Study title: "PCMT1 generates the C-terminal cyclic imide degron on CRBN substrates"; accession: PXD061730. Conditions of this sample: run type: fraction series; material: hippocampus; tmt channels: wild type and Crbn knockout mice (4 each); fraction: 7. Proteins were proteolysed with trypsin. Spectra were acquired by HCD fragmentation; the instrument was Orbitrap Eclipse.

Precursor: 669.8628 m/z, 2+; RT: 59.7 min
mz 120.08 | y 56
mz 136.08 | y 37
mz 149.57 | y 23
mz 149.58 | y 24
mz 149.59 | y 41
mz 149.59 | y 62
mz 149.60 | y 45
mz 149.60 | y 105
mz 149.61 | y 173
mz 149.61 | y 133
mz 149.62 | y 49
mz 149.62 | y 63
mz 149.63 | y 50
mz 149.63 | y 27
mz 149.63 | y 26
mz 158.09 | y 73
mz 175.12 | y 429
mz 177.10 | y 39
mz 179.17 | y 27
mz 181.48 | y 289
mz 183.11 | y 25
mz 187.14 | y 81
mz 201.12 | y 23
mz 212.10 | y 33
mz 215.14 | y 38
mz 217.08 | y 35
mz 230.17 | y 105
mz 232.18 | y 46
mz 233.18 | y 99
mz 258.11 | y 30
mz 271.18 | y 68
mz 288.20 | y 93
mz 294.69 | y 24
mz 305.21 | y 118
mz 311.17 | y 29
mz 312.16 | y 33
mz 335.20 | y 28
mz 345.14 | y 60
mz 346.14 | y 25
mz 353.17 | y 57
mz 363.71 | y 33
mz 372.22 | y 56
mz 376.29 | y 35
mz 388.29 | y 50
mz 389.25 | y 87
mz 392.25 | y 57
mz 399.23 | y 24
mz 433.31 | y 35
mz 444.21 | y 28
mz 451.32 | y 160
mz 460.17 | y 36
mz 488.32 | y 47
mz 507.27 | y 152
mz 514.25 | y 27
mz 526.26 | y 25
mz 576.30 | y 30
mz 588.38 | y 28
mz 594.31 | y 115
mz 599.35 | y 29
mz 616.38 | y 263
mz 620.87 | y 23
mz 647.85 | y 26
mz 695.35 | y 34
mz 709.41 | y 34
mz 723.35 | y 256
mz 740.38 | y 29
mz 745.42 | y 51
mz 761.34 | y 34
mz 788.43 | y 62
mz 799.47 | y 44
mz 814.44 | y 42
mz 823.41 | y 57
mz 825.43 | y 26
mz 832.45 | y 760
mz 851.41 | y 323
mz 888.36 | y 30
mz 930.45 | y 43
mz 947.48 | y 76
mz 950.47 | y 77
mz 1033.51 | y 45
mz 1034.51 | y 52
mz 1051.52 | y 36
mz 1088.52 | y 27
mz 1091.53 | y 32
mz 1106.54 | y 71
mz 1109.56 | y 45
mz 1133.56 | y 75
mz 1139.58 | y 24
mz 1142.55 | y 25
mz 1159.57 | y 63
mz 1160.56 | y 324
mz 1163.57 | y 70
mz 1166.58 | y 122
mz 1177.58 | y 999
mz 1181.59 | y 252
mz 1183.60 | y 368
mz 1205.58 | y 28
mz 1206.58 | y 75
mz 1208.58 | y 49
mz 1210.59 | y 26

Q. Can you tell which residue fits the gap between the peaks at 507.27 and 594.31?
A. The spacing of 87.04 matches serine (S), whose residue mass is 87.03.

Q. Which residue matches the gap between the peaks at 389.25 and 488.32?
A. The spacing comes out at 99.07. That corresponds to valine (V), residue mass 99.07.

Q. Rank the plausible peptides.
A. (tmtpro)-SDSEQVTLR (0.99)

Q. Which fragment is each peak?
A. 832.45 -> y7, 175.12 -> y1, 851.41 -> b5, 616.38 -> y5, 723.35 -> b4, 507.27 -> b2, 305.21 -> whole tag, 594.31 -> b3, 288.20 -> y2, 389.25 -> y3, 950.47 -> b6, 947.48 -> y8, 158.09 -> y1-17, 271.18 -> y2-17, 345.14 -> internal SEQ, 392.25 -> b1, 823.41 -> a5, 372.22 -> y3-17, 1034.51 -> b7-18 13C, 745.42 -> y6, 488.32 -> y4, 1033.51 -> b7-18, 930.45 -> y8-17, 814.44 -> y7-18, 460.17 -> internal DSEQ, 1051.52 -> b7, 695.35 -> a4, 576.30 -> b3-18, 599.35 -> y5-17, 444.21 -> internal SEQV

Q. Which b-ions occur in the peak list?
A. b1, b2, b3, b4, b5, b6 and b7.

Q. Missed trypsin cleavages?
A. It has none.

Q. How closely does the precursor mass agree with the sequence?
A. The computed m/z is 669.8629; the error is therefore -0.1 ppm.